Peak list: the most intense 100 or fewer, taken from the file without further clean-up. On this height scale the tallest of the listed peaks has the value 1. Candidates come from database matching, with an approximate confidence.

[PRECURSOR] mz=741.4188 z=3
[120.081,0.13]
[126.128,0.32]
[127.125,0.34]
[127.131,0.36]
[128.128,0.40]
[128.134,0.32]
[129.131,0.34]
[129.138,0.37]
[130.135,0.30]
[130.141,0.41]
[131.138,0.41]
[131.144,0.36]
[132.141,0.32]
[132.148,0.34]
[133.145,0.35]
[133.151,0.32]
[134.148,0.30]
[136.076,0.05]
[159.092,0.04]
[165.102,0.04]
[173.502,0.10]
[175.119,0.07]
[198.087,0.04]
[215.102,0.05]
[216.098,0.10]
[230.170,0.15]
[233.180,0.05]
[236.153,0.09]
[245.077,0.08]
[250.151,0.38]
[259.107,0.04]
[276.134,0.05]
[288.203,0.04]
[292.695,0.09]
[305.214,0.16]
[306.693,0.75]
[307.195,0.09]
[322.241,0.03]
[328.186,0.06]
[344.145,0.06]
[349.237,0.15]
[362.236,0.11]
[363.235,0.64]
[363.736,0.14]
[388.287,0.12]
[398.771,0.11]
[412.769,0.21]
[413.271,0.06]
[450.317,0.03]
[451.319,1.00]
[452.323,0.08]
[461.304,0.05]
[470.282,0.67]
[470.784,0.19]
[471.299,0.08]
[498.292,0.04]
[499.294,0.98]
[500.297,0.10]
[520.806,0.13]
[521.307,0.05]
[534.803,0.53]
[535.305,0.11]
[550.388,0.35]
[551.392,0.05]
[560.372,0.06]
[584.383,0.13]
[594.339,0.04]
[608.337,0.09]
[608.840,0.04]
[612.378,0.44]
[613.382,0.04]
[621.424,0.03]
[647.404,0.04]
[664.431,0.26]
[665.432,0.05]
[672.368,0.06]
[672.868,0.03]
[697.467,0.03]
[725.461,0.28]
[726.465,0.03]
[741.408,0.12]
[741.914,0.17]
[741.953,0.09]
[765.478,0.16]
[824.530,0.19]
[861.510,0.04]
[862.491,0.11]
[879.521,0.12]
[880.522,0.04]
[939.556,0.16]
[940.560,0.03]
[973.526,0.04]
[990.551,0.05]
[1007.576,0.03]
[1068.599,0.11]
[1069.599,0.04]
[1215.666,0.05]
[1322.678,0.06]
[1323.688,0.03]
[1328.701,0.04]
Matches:
1. [TMTpro]-GHILVDEFQNTNVK[TMTpro] [confident]
Theoretical neutral mass: 2221.2352 Da | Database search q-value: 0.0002 | From protein: Glutathione reductase (Gsr, P70619) | Residues: 257-270 | Taxon: Rattus norvegicus | Precursor neutral mass: 2221.235 Da
Assignments: y1 (451.319); y2 (550.388); y3 (664.431); y4 (765.478); y5 (879.521); y6 (1007.576); b1 (362.236); b2 (499.294); b2^2+ (250.151); b3 (612.378); b3^2+ (306.693); b4 (725.461); b4^2+ (363.235); b5 (824.530); b5^2+ (412.769); b6 (939.556); b6^2+ (470.282); b7 (1068.599); b7^2+ (534.803); b8 (1215.666); b8^2+ (608.337); b9^2+ (672.368); y3-NH3 (647.404); y5-H2O (861.510); y6-NH3 (990.551); a2 (471.299); a3 (584.383); a4 (697.467); int NT-H2O (198.087); int VD (215.102); int NT (216.098); int DE (245.077); int FQ (276.134); int LVD (328.186); int VDE (344.145); immonium F (120.081); cleaved tag (305.214); reporter ion (126.128); reporter ion (127.125); reporter ion (127.131); reporter ion (128.128); reporter ion (128.134); reporter ion (129.131); reporter ion (129.138); reporter ion (130.135); reporter ion (130.141); reporter ion (131.138); reporter ion (131.144); reporter ion (132.141); reporter ion (132.148); reporter ion (133.145); reporter ion (133.151); reporter ion (134.148); b3^2+ M+1 (307.195); b4^2+ M+1 (363.736); b5^2+ M+1 (413.271); y1 M+1 (452.323); b6^2+ M+1 (470.784); b2 M+1 (500.297); b7^2+ M+1 (535.305); y2 M+1 (551.392); b8^2+ M+1 (608.840); b3 M+1 (613.382); y3 M+1 (665.432); b9^2+ M+1 (672.868); b4 M+1 (726.465); y5 M+1 (880.522); b6 M+1 (940.560); b7 M+1 (1069.599)

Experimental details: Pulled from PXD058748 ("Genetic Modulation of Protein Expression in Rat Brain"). The material is from Rattus norvegicus. The proteins were cleaved with trypsin. Measured on Orbitrap Fusion (HCD).